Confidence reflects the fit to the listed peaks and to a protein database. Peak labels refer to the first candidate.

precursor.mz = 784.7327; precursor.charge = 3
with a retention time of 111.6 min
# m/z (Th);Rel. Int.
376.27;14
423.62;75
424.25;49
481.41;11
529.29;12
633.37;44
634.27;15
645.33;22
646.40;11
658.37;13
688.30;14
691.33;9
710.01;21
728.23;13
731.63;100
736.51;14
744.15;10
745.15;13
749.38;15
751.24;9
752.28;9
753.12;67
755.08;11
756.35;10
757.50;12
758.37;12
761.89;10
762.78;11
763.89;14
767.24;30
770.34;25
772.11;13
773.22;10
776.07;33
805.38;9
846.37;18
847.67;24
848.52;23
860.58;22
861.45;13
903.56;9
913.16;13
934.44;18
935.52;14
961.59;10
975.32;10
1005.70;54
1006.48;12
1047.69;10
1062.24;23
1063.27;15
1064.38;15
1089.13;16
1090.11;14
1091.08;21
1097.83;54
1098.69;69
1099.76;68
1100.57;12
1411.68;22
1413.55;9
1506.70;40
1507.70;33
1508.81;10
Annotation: y1 +K[TMT6plex] at 376.27 | y3 +PC[Carbamidomethyl] at 633.37 | y5 +GR at 846.37 | y5++ at 423.62 | y6 +D at 961.59 | y6++ at 481.41 | y9++ +QTV at 645.33 | y10++ +E at 710.01 | y15++ at 1005.70 | b3 +[TMT6plex]-IGE at 529.29 | b4 +E at 658.37 | b5 +F at 805.38 | b6 +E at 934.44 | b11 at 1506.70 | b13++ +GR at 860.58 | y3 isotope at 634.27 | b11 isotope at 1507.70
Sequence: [TMT6plex]-IGEEFEEQTVDGRPC[Carbamidomethyl]K[TMT6plex] (prob. 99%)
Chemical formula: C95[13C]8H164N24[15N]2O34S
Calculated mass: 2351.1833 Da
Share of listed intensity explained: 30%
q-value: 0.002
Neutral mass: 2351.176 Da
Stretches of unproven order: G2-E3, Q8-V10, G12-R13, P14-C15

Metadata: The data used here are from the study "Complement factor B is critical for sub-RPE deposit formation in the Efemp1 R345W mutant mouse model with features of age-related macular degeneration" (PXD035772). The analysed material came from Mus musculus. Digestion protease: trypsin. Fragment spectra were generated by CID and measured on Orbitrap Fusion Lumos. Fragments were measured at unit resolution, so match them within 0.5 m/z.